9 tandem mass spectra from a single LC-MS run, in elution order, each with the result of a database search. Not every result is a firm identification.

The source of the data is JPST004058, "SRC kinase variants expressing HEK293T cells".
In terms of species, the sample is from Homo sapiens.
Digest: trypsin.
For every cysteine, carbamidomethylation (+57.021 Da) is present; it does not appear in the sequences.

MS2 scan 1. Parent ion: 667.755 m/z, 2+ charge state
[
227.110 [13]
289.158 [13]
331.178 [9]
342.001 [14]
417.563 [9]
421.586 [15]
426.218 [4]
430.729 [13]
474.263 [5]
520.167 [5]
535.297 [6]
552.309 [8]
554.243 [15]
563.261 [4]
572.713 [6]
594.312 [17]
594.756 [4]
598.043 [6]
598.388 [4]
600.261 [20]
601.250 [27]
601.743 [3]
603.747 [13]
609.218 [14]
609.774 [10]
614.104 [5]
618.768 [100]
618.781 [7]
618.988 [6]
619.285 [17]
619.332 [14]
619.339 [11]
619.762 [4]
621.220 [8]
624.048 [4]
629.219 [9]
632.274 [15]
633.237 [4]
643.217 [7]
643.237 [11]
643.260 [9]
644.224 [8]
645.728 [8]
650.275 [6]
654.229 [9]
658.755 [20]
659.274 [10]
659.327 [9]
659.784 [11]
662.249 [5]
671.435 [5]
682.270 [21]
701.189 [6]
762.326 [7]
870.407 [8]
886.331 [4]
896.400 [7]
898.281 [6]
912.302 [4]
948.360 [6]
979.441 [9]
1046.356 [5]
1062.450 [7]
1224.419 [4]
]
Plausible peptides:
1) SRSY(ph)S(ph)PAHNR (prob. 0.65)
2) S(ph)RSYS(ph)PAHNR (prob. 0.10)
3) SRS(ph)YS(ph)PAHNR (prob. 0.05)
4) none of these (prob. 0.20)
Same sequence; the site is what is uncertain.
Annotation, assuming the first: b2-NH3 227.11, y2 289.16, b3 331.18, y3 426.22, y5 594.31, precursor-H3PO4++ 618.77, b5-H3PO4 643.22, precursor-H2O++ 658.76, b8-H3PO4 948.36, b8 1046.36

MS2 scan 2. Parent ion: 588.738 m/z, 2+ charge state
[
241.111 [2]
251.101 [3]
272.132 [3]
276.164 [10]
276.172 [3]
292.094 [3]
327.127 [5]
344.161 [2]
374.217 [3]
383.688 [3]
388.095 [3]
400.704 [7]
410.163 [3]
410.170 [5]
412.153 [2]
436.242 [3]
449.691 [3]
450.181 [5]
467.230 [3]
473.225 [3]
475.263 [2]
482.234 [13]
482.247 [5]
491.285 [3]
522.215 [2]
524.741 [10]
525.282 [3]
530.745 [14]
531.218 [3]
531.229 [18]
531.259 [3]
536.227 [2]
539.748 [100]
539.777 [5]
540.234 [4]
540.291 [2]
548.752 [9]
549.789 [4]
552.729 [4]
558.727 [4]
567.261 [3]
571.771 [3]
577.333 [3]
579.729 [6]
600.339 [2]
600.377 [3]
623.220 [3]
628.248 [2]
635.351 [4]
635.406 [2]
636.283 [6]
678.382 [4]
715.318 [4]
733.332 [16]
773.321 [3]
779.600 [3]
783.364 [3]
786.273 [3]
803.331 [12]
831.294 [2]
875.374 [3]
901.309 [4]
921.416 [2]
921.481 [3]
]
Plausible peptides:
1) DYPS(ph)SRDTR (prob. 0.50)
2) DYPSS(ph)RDTR (prob. 0.40)
Same sequence; the site is what is uncertain.
Annotation, assuming the first: a2 251.10, RD internal 272.13, y2 276.16, y7-H3PO4++ 400.70, y7++ 449.69, y8-H3PO4++ 482.23, y8-H2O++ 522.22, y8++ 531.23, precursor-H3PO4++ 539.75, precursor-H2O++ 579.73, PS(ph)SRD internal 623.22, b6 786.27, b7-H3PO4 803.33, b7 901.31

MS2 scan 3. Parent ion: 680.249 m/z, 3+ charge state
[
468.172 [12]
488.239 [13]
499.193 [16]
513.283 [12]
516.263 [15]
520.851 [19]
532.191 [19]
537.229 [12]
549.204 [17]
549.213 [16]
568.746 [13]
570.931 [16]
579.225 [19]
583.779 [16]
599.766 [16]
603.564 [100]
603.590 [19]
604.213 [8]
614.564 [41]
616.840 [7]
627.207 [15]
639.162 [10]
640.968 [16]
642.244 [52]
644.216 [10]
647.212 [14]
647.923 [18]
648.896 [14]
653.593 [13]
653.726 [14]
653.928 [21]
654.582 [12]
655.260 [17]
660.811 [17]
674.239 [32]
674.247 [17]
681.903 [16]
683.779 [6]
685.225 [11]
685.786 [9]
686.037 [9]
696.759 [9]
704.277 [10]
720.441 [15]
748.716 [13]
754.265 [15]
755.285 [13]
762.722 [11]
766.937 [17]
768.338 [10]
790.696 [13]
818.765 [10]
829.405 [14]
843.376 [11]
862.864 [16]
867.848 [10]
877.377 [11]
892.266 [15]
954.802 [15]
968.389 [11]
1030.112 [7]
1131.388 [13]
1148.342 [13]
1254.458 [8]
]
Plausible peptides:
1) DDY(ph)PSRGYSDRDGY(ph)GR (prob. 0.25)
2) DDYPSRGY(ph)SDRDGY(ph)GR (prob. 0.20)
3) DDYPS(ph)RGYSDRDGY(ph)GR (prob. 0.05)
4) DDYPSRGYS(ph)DRDGY(ph)GR (prob. 0.05)
5) none of these (prob. 0.45)
Same sequence; the site is what is uncertain.
Annotation, assuming the first: y4 532.19, y14+++ 603.56, y5 647.21, precursor-H2O+++ 674.25, b11++ 696.76, b12++ 754.27

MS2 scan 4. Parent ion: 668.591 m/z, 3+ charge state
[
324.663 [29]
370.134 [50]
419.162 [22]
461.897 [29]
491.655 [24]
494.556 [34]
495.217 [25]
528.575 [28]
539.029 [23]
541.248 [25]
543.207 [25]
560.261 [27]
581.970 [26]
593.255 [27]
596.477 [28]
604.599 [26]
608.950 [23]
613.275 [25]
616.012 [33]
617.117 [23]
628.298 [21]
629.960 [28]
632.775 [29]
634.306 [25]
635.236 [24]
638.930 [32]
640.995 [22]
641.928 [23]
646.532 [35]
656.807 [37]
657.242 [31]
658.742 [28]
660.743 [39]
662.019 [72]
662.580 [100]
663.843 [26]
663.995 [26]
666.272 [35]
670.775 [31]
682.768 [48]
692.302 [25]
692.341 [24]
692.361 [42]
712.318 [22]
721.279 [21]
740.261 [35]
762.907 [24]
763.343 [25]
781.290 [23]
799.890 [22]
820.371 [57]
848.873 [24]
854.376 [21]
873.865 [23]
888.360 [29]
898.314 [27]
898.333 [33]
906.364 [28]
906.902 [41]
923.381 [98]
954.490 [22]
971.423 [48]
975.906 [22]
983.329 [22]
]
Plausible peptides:
1) AHSGECPY(ph)VCDQCGKR (prob. 0.85)
2) AHS(ph)GECPYVCDQCGKR (prob. 0.05)
Same sequence; the site is what is uncertain.
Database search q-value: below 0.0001
Order not fixed by the main ion series: A1-H2, S3-Y8, Q12-R16
Annotation, assuming the first: y5++ 324.66, b8++ 491.66, precursor-H2O+++ 662.58, y6 763.34, y14++ 898.33, y7 923.38

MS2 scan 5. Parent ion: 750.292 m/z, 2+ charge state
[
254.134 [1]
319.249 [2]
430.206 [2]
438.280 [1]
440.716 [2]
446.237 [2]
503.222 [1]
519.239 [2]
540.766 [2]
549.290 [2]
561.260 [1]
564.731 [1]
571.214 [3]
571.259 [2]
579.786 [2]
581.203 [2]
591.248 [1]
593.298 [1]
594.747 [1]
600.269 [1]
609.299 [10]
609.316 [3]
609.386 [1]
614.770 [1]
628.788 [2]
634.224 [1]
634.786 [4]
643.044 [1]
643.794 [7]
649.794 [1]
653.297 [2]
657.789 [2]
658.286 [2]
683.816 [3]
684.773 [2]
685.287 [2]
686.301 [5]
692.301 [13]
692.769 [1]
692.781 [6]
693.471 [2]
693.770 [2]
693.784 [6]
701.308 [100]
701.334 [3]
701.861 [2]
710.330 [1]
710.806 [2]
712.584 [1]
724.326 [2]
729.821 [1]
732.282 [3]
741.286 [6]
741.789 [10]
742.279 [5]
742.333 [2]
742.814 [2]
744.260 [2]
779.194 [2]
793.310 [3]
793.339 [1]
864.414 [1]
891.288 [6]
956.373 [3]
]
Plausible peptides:
1) DSYS(ph)SRDYPSSR (prob. 0.50)
2) DSYSS(ph)RDYPSSR (prob. 0.40)
3) DS(ph)YSSRDYPSSR (prob. 0.10)
Same sequence; the site is what is uncertain.
Annotation, assuming the first: y7++ 440.72, y4 446.24, y5 609.30, y11-H3PO4++ 643.79, y11++ 692.78, precursor-H3PO4++ 701.31, y6 724.33, precursor-H2O++ 741.29, precursor-H2O++ M+1 741.79, b7-H3PO4 793.31, b7 891.29, b8-H3PO4 956.37

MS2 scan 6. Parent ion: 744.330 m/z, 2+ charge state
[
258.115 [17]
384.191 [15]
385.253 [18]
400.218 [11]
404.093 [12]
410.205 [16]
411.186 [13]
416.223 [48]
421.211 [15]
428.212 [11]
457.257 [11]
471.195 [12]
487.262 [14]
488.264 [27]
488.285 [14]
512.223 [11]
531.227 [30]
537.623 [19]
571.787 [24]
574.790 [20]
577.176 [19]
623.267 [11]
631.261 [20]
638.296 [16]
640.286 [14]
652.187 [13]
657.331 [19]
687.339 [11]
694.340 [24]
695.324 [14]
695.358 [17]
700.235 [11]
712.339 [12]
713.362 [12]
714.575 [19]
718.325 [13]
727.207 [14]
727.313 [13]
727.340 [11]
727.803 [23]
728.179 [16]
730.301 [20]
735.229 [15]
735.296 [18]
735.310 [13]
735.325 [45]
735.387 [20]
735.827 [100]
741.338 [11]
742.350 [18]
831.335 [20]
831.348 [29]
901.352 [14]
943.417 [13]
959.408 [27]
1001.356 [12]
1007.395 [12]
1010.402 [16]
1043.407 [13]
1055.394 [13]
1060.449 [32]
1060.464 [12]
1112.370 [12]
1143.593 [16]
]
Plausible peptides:
1) QEGLTQTY(ph)APSGR (prob. 0.99)
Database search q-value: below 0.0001
Order not fixed by the main ion series: Q1-L4, P10-R13
Annotation: a4 400.22, b4-H2O 410.21, b4-NH3 411.19, y4 416.22, b4 428.21, y8-H2O++ 471.20, y5 487.26, b6-NH3 640.29, b6 657.33, y6 730.30, precursor-H2O++ 735.33, precursor-NH3++ 735.83, b7-NH3 741.34, y7 831.34, y8 959.41, y9-NH3 1043.41, b9-NH3 1055.39, y9 1060.45

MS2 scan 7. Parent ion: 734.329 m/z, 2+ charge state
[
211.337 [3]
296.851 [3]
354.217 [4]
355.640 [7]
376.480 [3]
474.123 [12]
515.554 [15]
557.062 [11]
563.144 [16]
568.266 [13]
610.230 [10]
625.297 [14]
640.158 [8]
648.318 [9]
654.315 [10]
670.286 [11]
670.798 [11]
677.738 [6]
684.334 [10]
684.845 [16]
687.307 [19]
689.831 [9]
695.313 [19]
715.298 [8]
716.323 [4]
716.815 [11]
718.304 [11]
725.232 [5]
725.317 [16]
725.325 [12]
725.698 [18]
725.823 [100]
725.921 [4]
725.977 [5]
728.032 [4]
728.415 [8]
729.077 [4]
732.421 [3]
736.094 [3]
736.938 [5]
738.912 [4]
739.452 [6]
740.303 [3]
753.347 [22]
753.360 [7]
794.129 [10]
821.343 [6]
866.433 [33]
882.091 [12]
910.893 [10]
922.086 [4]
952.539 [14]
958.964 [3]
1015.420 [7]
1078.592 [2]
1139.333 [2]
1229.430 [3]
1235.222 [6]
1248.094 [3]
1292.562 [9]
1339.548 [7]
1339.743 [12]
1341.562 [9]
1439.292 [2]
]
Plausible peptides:
1) KTEY(ph)ISTEFNR (prob. 0.85)
2) none of these (prob. 0.15)
Order not fixed by the main ion series: T2-Y4, S6-R11
Annotation: TEY(ph) internal 474.12, a5 687.31, b5 715.30, precursor-H2O++ 725.33, y6 753.35, y7 866.43, y10 1339.55

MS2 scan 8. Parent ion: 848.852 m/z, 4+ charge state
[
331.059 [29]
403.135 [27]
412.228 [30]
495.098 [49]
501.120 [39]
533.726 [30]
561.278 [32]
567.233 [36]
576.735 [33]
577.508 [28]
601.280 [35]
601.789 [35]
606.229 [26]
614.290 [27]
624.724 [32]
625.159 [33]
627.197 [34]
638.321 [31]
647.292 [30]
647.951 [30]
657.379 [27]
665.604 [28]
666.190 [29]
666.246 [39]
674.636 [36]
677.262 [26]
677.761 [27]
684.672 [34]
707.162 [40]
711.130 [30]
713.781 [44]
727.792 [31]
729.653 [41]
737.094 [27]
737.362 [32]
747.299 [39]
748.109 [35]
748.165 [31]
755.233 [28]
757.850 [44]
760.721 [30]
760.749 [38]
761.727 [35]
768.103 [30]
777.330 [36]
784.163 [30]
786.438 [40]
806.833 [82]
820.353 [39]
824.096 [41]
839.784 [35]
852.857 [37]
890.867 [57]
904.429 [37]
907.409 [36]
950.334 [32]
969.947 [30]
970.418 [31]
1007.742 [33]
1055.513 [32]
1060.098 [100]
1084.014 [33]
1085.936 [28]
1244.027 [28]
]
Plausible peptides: none found

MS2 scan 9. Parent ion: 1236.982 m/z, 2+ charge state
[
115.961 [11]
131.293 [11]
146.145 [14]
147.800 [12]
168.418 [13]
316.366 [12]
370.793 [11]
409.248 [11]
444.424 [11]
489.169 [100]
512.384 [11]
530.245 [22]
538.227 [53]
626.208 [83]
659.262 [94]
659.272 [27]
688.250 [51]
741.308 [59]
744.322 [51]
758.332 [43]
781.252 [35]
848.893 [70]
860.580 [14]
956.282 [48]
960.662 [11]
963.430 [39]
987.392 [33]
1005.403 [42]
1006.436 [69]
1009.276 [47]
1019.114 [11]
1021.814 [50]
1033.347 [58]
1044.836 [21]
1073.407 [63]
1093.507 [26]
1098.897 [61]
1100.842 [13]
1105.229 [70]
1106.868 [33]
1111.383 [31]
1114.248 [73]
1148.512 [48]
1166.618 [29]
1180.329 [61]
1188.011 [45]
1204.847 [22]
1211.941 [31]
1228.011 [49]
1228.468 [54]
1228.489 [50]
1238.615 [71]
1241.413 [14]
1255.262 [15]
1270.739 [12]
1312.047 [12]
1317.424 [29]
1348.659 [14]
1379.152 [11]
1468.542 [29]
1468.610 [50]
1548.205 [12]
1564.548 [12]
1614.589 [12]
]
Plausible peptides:
1) NSQEAEVSCPFIDNTY(ph)SCSGK (prob. 0.85)
2) none of these (prob. 0.15)
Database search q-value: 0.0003
Order not fixed by the main ion series: N1-E6, S8-C9, P10-I12, D13-T15, S17-K21
Annotation: y5 538.23, b6 659.26, b7-NH3 741.31, b7 758.33, y6 781.25, b9-H2O 987.39, b9 1005.40, y9 1111.38, precursor-H3PO4++ 1188.01, precursor-NH3++ 1228.47, y12 1468.61